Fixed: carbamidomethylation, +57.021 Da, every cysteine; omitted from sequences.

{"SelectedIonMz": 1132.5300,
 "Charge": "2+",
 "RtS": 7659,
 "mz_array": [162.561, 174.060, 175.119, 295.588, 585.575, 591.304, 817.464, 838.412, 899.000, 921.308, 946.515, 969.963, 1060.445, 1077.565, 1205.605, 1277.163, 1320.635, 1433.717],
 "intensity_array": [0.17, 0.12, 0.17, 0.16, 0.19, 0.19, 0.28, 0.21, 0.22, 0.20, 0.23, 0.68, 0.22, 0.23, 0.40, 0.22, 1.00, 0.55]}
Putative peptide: YYGGNEFIDQMELLCQKR (prob. 90%)
Modifications: only the fixed ones
Chemical formula: C99H150N26O31S2
Precursor mass error: +2.3 ppm
Matched intensity: 56%
Cleavages seen: 8 of 17
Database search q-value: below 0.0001
Protein match: Serine hydroxymethyltransferase (mel-32, P50432)
Residues: 108-125
Taxon: Caenorhabditis elegans
Measured neutral mass: 2263.045 Da
Order not fixed by the main ion series: Y1-F7, C15-K17
Peak identities: {"y10": 1320.635, "y11": 1433.717, "y9": 1205.605, "y6": 817.464, "y7": 946.515, "y8": 1077.565, "y4": 591.304, "y1": 175.119}

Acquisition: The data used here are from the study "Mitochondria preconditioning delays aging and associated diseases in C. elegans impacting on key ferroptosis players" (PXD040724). Origin (species): Caenorhabditis elegans. Sample conditions: material: whole worms; extract: tryptic digest of worm lysate. The protease used was trypsin. MS instrument: Q Exactive.